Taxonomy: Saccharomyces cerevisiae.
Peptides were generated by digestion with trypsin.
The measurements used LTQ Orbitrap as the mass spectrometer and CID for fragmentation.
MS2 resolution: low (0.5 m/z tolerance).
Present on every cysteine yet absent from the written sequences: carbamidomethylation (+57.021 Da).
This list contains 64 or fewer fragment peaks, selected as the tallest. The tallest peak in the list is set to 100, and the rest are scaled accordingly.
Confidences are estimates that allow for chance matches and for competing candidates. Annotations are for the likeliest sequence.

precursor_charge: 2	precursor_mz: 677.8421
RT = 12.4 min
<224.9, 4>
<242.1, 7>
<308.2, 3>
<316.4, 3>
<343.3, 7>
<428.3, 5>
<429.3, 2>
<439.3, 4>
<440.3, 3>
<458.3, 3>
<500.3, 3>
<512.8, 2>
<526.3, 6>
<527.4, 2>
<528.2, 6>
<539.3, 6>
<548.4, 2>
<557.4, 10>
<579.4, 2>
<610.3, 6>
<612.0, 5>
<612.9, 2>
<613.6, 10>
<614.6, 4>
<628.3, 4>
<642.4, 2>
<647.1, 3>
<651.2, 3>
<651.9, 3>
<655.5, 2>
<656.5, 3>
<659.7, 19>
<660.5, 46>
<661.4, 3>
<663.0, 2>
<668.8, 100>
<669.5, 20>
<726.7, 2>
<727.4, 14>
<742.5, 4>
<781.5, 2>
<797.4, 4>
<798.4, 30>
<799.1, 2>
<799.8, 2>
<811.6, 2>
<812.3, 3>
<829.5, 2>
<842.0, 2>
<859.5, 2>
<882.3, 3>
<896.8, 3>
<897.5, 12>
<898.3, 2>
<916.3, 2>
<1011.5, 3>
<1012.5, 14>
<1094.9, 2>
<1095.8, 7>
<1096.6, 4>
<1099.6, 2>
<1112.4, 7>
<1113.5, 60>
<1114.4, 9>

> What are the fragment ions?
ion	m/z
y(4)	439.3
y(5)	526.3
y(6)	613.6
y(7)	727.4
y(8)	798.4
y(9)	897.5
y(10)	1012.5
y(11)	1113.5
b(2)	242.1
b(3)	343.3
b(4)	458.3
b(5)	557.4
b(6)	628.3
b(7)	742.5
b(8)	829.5
y(8)-NH3	781.5
b(5)-H2O	539.3
b(6)-H2O	610.3
b(8)-H2O	811.6
b(8)-NH3	812.3
b(11)-H2O	1099.6
p-H2O²⁺	668.8
y(5) M+1	527.4
y(6) M+1	614.6
y(9) M+1	898.3
y(11) M+1	1114.4

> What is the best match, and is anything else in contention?
LQTDVANSSSNSK(+4)
Confidence in the match: near certain

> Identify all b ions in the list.
b2, b3, b4, b5, b6, b7 and b8.

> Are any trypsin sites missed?
Zero.

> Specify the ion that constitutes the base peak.
For m/z 668.8, the assignment is p-H2O²⁺: the whole peptide after loss of water.